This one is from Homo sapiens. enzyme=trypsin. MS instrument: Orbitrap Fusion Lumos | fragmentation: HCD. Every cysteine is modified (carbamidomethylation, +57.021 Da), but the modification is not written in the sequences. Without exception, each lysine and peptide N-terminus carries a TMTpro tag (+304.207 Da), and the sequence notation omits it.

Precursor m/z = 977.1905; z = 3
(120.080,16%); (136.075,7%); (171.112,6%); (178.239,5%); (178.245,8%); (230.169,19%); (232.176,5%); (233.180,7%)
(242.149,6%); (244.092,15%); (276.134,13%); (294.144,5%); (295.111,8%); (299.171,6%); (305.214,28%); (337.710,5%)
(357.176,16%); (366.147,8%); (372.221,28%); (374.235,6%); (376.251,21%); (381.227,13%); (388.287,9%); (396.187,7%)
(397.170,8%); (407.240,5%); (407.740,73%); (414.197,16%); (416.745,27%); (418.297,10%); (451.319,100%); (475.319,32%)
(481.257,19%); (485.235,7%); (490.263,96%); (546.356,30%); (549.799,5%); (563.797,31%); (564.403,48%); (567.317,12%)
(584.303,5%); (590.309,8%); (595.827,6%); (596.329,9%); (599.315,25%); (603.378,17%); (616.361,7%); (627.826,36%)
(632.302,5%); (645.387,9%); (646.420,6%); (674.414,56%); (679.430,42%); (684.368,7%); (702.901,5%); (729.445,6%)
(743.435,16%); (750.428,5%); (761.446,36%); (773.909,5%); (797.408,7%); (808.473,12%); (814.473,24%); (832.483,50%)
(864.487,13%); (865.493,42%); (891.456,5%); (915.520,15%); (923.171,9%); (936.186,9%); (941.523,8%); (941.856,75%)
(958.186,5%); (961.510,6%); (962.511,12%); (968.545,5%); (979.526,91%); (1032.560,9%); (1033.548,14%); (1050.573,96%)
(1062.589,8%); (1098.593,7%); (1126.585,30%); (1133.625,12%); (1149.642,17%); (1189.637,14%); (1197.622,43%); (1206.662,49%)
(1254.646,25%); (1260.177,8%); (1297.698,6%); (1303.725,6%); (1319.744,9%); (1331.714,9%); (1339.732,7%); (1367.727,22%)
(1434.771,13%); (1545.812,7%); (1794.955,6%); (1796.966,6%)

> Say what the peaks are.
y1+ at 451.319, y7+ at 1050.573, b8+ at 979.526, b5+ at 674.414, b7+ at 832.483, y9+ at 1206.662, y2+ at 564.403, b10+ at 1197.622, y3+ at 679.430, y5+ at 865.493, b6+ at 761.446, b2+ at 475.319, b3+ at 546.356, b9+ at 1126.585, whole tag at 305.214, b11+ at 1254.646, b7-H2O+ at 814.473, b12+ at 1367.727, b1+ at 376.251, b4+ at 603.378, y8+ at 1149.642, internal GLQD at 414.197, Imm-F at 120.080, internal LQD at 357.176, b6-H2O+ at 743.435, b8-CH4SO+ at 915.520, internal QD at 244.092, y7-NH3+ at 1033.548, y9-NH3+ at 1189.637, y11+ at 1434.771, internal FAG at 276.134, y6-NH3+ at 962.511, b10-CH4SO+ at 1133.625, y4+ at 808.473, y7-H2O+ at 1032.560, y10+ at 1319.744, b9-CH4SO+ at 1062.589, internal AM(+15.99)F at 366.147, internal M(+15.99)F at 295.111, a12+ at 1339.732, a9+ at 1098.593, y12-NH3+ at 1545.812, b12-CH4SO+ at 1303.725, internal LQ at 242.149, internal GLQ at 299.171, a5+ at 646.420, b8-H2O+ at 961.510, internal VA at 171.112

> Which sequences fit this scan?
AVAGASAM(+15.99)FAGLQDLGVANGEDLK
Probability correct: 0.99
Alternative assignments: nothing close

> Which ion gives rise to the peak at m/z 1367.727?
That's b12+ at m/z 1367.727, in other words the first 12 residues (AVAGASAMFAGL), charge 1+.

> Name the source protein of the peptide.
Isoform 2 of Negative elongation factor B (NELFB, Q8WX92-2), residues 42 to 65.

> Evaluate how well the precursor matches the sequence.
The m/z should be 977.1910 in theory, so the error is -0.5 ppm.